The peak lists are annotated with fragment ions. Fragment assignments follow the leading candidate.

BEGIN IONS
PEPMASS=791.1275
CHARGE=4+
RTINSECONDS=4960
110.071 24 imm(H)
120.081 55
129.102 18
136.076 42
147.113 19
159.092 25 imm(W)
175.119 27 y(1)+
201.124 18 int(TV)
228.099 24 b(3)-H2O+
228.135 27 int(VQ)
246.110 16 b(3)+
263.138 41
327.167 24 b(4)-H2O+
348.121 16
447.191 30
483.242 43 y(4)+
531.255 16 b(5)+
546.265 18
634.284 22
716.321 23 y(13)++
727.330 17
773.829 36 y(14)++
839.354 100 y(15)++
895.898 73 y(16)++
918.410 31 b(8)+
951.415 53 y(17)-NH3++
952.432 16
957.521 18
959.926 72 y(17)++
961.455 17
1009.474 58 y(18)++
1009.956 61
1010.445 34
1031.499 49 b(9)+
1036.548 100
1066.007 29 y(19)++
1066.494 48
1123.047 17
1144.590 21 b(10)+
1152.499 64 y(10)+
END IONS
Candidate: SGTVWMQQILVQIMDAAHPEQAEDGHNR
Reliability: high
Formula: C134H209N41O44S2
Theoretical neutral mass: 3160.4819 Da
Precursor mass error: -0.3 ppm
Backbone bonds with an ion: 13 of 27
Precursor neutral mass: 3160.481 Da
Residues whose order the peaks leave open: S1-T3, V4-W5, M6-Q8, A16-H18, P19-D24, G25-N27

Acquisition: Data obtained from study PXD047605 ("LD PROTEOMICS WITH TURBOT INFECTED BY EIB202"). The material is from Scophthalmus maximus. Proteins were digested with trypsin. The peptide ions were fragmented by HCD; the mass spectrometer was Q Exactive HF.